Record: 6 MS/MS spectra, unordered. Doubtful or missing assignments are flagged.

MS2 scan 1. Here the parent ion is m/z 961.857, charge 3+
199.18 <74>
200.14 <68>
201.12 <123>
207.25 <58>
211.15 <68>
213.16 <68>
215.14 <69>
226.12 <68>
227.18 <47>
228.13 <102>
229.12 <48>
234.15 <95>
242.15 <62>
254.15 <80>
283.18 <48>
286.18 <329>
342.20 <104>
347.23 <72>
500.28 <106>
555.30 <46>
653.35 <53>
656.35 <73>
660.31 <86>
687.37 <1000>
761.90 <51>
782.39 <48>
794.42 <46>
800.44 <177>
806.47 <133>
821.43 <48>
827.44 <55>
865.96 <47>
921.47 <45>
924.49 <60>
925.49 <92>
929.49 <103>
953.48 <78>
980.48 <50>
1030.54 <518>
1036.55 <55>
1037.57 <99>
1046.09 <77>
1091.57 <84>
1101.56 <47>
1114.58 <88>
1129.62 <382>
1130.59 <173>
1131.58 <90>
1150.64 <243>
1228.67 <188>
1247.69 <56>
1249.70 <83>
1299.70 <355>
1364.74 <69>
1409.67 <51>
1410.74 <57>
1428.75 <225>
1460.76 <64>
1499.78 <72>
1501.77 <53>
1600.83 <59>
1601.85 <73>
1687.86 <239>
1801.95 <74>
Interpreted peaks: {"687.37": "y5", "800.44": "y6 +I", "929.49": "y7 +E", "1030.54": "y8 +T", "1129.62": "y9 +V", "1228.67": "y10 +V", "1299.70": "y11 +A", "1428.75": "y12 +E", "1499.78": "y13 +A", "1600.83": "y14 +T", "1687.86": "y15 +S", "1036.55": "y19(2+)", "286.18": "b3 +TAL", "656.35": "b7", "1410.74": "y12-H2O", "199.18": "internal LL-CO", "227.18": "internal LL", "228.13": "internal AGV", "283.18": "internal PK(+57.02)", "342.20": "internal LLD", "1601.85": "y14 isotope"}
Possible identities:
* TALLDAAGVASLLSTAEAVVTEIPK(+57.02)EEK (confidence 0.25)
* TALLDAAGVASLLSTAEAVVTEIPKE(+57.02)EK (confidence 0.05)
* TALLDAAGVASLLSTAEAVVTEIPKEE(+57.02)K (confidence 0.05)
* another sequence or form (confidence 0.65)
The doubt is over which residue is modified.

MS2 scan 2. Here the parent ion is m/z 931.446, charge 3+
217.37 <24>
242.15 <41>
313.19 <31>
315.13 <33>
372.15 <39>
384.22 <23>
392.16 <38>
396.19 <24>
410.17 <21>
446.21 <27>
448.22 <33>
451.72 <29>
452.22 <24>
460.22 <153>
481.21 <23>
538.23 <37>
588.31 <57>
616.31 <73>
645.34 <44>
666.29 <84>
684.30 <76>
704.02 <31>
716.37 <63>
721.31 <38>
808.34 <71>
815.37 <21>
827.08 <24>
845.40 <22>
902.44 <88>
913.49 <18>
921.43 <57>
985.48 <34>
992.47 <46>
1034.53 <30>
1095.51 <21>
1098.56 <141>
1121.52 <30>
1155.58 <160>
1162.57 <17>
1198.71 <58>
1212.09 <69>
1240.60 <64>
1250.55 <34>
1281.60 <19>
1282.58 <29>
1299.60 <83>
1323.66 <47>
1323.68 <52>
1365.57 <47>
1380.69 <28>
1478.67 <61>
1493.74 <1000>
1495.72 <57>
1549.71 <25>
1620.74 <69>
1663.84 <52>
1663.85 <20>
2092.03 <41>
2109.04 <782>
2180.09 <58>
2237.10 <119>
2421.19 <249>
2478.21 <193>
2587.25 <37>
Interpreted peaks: {"460.22": "y4", "588.31": "y5 +K", "645.34": "y6 +G", "716.37": "y7 +A", "902.44": "y9 +GE", "451.72": "y9(2+)", "1098.56": "y11 +PV", "1155.58": "y12 +G", "1323.66": "y14 +PA", "1380.69": "y15 +G", "1493.74": "y16 +P(+15.99)", "1663.84": "y18 +GL", "2109.04": "y22", "2180.09": "y23 +A", "2237.10": "y24 +G", "1162.57": "y25(2+) +S", "2421.19": "y26 +P", "2478.21": "y27 +G", "315.13": "b3 +GEQ", "372.15": "b4 +G", "684.30": "b8", "1299.60": "b14", "2092.03": "y22-NH3", "538.23": "b6-H2O", "666.29": "b8-H2O", "1281.60": "b14-H2O", "1282.58": "b14-NH3", "1549.71": "b17-NH3", "1620.74": "b18-NH3", "242.15": "internal KP(+15.99)", "396.19": "internal P(+15.99)GPAG", "446.21": "internal P(+15.99)GFQ", "616.31": "internal P(+15.99)GFQGL"}
Possible identities:
* GEQGPSGAP(+15.99)GFQGLP(+15.99)GPAGPVGEAGKP(+15.99)GDR (confidence 0.70)
* another sequence or form (confidence 0.30)

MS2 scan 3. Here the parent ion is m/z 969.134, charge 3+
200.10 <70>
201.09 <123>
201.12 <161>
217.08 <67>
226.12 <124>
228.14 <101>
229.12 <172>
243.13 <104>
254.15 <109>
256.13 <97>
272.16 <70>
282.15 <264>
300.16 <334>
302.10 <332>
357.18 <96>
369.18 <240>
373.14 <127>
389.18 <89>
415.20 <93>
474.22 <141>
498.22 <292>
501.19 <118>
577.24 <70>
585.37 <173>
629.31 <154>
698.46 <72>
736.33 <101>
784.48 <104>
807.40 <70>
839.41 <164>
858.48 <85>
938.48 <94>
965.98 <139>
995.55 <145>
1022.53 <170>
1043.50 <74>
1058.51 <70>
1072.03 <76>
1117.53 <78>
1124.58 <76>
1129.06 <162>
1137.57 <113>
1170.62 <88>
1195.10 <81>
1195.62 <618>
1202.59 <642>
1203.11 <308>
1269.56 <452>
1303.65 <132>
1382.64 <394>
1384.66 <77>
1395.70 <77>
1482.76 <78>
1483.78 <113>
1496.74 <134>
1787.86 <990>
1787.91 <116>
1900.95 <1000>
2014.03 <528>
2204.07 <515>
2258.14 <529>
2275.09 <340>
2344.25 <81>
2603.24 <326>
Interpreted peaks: {"585.37": "y5", "698.46": "y6 +L", "858.48": "y7 +C(+57.02)", "995.55": "y8 +H", "1124.58": "y9 +E", "1195.62": "y10 +A", "1482.76": "y13 +SSI", "807.40": "y14(2+) +M", "1787.86": "y16 +SS", "1900.95": "y17 +I", "2014.03": "y18 +L", "1129.06": "y20(2+) +DQ", "1202.59": "y21(2+) +F", "2603.24": "y23 +AQ", "302.10": "b3 +GED", "373.14": "b4 +A", "501.19": "b5 +Q", "1117.53": "b10"}
Possible identities:
* GEDAQFDQLISSMSSIAEHC(+57.02)LPSLLR as its M+1 isotope (confidence 0.99)
Organism: Danio rerio
Residues whose order the peaks leave open: G1-D3, D7-Q8, S14-I16, P22-R26

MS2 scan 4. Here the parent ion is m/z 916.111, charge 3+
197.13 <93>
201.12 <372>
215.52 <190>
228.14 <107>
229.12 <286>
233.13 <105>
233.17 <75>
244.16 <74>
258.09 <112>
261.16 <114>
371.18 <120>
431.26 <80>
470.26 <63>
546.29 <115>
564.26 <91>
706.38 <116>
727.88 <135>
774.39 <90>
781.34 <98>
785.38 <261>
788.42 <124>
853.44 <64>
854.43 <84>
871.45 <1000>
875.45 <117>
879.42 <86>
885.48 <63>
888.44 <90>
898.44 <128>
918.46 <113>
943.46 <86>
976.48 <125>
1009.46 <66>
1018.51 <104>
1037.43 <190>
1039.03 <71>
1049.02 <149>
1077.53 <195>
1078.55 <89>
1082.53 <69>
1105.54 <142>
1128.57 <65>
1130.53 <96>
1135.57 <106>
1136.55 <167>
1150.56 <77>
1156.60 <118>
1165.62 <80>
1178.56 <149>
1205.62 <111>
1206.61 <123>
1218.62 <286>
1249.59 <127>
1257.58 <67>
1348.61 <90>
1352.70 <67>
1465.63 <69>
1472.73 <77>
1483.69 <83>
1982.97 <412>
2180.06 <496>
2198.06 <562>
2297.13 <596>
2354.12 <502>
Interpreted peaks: {"564.26": "y5", "774.39": "y7 +PI", "871.45": "y8 +P", "1018.51": "y9 +F", "1105.54": "y10 +S", "1218.62": "y11 +I", "727.88": "y13(2+) +HV", "1049.02": "y19(2+)", "2354.12": "y21 +PC(+57.02)", "785.38": "y21(3+)", "229.12": "b2 +DL", "853.44": "y8-H2O", "854.43": "y8-NH3", "1082.53": "b19-H2O(2+)", "201.12": "a2", "371.18": "internal PC(+57.02)L"}
Possible identities:
* DLYPC(+57.02)LVDAEDHVISFPPITNSDK as its M+1 isotope (confidence 0.90)
Organism: Danio rerio
Residues whose order the peaks leave open: D1-L2, P4-C5, L6-D11, H12-V13, P18-I19, T20-K24

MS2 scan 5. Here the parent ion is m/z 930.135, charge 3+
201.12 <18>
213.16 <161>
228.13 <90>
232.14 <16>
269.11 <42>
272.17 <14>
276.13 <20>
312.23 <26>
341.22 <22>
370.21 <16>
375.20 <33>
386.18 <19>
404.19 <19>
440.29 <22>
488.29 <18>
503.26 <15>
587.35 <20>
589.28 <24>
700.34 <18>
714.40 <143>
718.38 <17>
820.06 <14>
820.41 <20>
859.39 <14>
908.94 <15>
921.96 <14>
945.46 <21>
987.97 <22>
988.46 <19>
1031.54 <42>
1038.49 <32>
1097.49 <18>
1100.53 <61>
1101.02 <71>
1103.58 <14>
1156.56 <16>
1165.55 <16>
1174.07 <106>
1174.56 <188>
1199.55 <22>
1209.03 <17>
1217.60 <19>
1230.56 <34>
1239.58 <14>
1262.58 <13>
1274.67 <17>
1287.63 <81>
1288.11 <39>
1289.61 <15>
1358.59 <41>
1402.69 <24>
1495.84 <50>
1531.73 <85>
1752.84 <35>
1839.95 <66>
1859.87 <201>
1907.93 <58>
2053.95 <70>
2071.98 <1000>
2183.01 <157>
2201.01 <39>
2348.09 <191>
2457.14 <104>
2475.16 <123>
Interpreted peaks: {"272.17": "y2 +PR", "714.40": "y6", "1402.69": "y12", "1531.73": "y13 +E", "859.39": "y15(2+) +AD", "908.94": "y16(2+) +V", "987.97": "y18(2+) +SA", "2071.98": "y19 +P", "1100.53": "y20(2+) +Q", "1174.07": "y21(2+) +F", "2475.16": "y22 +Q", "1287.63": "y23(2+) +V", "213.16": "b2 +VI", "312.23": "b3 +V", "440.29": "b4 +Q", "587.35": "b5 +F", "2053.95": "y19-H2O", "2183.01": "y20-NH3", "1165.55": "y21-NH3(2+)", "2457.14": "y22-H2O", "228.13": "internal VQ", "276.13": "internal QF", "341.22": "internal IVQ", "375.20": "internal VQF", "404.19": "internal QFQ", "488.29": "internal IVQF", "503.26": "internal VQFQ", "1174.56": "y21(2+) isotope"}
Possible identities:
* VIVQFQPSAVADEWGTTQDGQTRPR as its M+2 isotope (confidence 0.99)
Organism: Danio rerio
Residues whose order the peaks leave open: V1-I2, S8-A9, A11-D12, W14-D19, G20-R23, P24-R25

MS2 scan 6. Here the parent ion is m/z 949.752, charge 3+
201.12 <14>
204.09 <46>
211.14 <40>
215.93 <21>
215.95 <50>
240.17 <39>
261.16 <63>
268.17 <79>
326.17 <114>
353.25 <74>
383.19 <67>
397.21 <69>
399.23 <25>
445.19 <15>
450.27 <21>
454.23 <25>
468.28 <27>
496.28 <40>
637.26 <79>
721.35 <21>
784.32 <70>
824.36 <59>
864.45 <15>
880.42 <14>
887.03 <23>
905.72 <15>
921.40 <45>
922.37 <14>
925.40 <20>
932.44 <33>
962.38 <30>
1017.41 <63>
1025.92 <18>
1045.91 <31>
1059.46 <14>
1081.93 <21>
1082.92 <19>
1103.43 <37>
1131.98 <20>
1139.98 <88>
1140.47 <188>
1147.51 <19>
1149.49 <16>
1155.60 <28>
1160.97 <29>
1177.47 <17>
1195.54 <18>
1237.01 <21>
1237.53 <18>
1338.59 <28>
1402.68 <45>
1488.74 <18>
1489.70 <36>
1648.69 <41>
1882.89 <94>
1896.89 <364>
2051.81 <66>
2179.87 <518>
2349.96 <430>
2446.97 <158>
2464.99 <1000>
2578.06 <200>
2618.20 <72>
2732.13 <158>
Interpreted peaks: {"261.16": "y2 +NK", "637.26": "y5 +TC(+57.02)D", "784.32": "y6 +F", "921.40": "y7 +H", "824.36": "y13(2+)", "1025.92": "y16(2+) +QC(+57.02)D", "2179.87": "y17 +E", "1139.98": "y18(2+) +V", "2349.96": "y19 +A", "2464.99": "y20 +D", "2578.06": "y21 +I", "2732.13": "y23 +GP", "268.17": "b3 +IGP", "496.28": "b5 +ID", "1017.41": "y16-NH3(2+)", "1081.93": "y17-NH3(2+)", "2446.97": "y20-H2O", "240.17": "a3", "468.28": "a5", "211.14": "internal PI", "326.17": "internal PID", "383.19": "internal GPID", "397.21": "internal PIDA", "399.23": "internal IDAV", "1140.47": "y18(2+) isotope"}
Possible identities:
* IGPIDAVEQC(+57.02)DRPC(+57.02)SPEHFTC(+57.02)DNK as its M+2 isotope (confidence 0.98)
Organism: Danio rerio
Residues whose order the peaks leave open: G2-P3, Q9-D11, R12-E17, T20-D22, N23-K24

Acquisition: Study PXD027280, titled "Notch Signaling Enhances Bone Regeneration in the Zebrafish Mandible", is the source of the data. Sample species: Danio rerio. Protease: trypsin. Instrument used: Q Exactive HF. The peak lists were processed by MaxQuant, which moves fragments of known charge to their 1+ m/z.